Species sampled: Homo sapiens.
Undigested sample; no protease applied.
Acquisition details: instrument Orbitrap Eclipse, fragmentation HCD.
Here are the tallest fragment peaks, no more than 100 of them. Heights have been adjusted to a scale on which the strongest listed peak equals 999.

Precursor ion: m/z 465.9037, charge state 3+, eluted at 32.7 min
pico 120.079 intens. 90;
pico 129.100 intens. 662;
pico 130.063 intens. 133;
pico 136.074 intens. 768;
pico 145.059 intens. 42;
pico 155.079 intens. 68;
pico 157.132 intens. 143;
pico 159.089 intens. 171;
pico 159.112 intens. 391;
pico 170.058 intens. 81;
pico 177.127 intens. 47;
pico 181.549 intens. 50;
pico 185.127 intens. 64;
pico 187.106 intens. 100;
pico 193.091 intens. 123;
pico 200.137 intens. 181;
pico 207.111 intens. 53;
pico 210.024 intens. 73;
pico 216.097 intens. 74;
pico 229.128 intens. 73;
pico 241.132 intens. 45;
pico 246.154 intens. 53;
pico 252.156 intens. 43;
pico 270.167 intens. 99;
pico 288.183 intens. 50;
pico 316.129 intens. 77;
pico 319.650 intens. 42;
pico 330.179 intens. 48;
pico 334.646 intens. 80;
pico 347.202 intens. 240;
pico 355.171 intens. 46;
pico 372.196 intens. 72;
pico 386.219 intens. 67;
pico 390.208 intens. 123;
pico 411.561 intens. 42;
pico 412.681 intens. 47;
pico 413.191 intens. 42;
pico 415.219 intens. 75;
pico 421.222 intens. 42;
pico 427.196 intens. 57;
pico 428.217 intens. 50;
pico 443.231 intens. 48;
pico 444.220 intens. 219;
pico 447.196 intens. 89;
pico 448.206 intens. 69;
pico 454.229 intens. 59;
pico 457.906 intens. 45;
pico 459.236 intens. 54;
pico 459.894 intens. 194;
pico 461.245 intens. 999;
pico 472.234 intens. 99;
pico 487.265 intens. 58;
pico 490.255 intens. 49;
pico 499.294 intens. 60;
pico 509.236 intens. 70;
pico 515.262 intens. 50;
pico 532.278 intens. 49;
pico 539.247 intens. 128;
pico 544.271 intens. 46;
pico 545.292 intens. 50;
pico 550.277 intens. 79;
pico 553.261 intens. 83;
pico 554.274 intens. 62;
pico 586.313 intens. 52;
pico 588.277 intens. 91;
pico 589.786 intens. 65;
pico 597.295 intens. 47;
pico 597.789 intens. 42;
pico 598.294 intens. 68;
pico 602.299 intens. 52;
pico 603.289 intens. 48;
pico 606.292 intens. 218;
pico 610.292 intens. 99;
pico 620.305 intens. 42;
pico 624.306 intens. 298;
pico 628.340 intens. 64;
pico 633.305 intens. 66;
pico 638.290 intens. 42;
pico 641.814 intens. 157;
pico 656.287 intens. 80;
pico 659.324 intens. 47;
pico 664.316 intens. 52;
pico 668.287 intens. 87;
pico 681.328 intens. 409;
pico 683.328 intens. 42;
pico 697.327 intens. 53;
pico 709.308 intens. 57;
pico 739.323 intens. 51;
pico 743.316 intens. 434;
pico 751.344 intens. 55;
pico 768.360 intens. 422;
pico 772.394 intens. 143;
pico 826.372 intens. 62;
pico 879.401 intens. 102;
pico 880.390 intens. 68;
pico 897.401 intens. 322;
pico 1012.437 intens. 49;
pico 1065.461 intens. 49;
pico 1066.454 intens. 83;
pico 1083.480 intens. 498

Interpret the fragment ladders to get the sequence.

Charge 3+ and m/z 465.9037 put the neutral mass of the precursor at 1394.689 Da.

We read the y series from the C-terminus, starting from water plus a proton (19.018):
y2 246.154: +227.136 = perhaps A + R, or L/I + N, or Q + V (order unknown)
y3 347.202: +101.048 = T
y4 461.245: +114.043 = N
y5 624.306: +163.061 = Y
y6 681.328: +57.022 = G
y7 768.360: +87.032 = S
y8 897.401: +129.041 = E
y9 1083.480: +186.079 = W
From the last y ion to the intact peptide (MH+): 312.22 = perhaps R + R

The b ladder begins at 1.007 (a proton) and is read from the N-terminus:
b2 185.127: +184.120 = perhaps A + L/I (order unknown)
b4 499.294: +314.167 = perhaps K + W (order unknown)
b5 628.340: +129.046 = E
b7 772.394: +144.054 = perhaps G + S (order unknown)

b 185.127 plus y 1083.480 differs from the neutral mass plus two protons by 128.10 = K

Result: [gap 184.120]KWESGYNT[gap 227.136], incomplete where a mass is shown.

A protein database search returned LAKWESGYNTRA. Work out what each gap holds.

- LA: calculated 184.121, observed 184.120
- RA: calculated 227.138, observed 227.136
Its calculated mass is 1394.694 Da, and the precursor gives 1394.689.

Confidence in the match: 99%
Ion assignments: immonium Y = 136.074, int. SG = 145.059, a2+ = 157.132, immonium W = 159.089, b2+ = 185.127, int. AK = 200.137, int. NT = 216.097, y2-NH3+ = 229.128, y2+ = 246.154, int. WE = 316.129, y3-NH3+ = 330.179, y3+ = 347.202, int. NTR = 372.196, int. AKW = 386.219, y4-H2O+ = 443.231, y4-NH3+ = 444.220, parent-H2O+++ = 459.894, y4+ = 461.245, b4+ = 499.294, int. AKWE = 515.262, y10++ = 606.292, y5+ = 624.306, b5+ = 628.340, y11++ = 641.814, y6+ = 681.328, y7+ = 768.360, b7+ = 772.394, y8-H2O+ = 879.401, y8+ = 897.401, y9-H2O+ = 1065.461, y9-NH3+ = 1066.454, y9+ = 1083.480